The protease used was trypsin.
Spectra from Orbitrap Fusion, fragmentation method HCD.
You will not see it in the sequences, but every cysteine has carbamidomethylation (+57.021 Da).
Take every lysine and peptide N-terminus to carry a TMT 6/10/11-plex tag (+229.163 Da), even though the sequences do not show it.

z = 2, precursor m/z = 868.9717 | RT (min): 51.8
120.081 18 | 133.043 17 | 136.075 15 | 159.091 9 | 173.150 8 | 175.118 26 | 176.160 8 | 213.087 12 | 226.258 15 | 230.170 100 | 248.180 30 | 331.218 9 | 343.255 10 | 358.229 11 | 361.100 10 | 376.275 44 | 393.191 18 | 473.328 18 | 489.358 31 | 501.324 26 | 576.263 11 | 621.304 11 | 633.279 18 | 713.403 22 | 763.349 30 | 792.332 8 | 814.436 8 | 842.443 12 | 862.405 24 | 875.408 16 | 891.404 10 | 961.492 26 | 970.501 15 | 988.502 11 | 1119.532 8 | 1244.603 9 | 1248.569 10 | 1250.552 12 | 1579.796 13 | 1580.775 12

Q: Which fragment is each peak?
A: imm C(cam) at 133.04; whole tag at 230.17; b1 at 358.23; y1 at 376.28; y2 at 489.36; b3 at 633.28; b5 at 875.41; b6 at 988.50; b7 at 1119.53; b8 at 1248.57

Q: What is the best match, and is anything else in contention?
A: QCDLEIMEIK [0.99]

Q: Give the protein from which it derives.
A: Intersectin-2 (ITSN2, Q9NZM3), residues 529 to 538.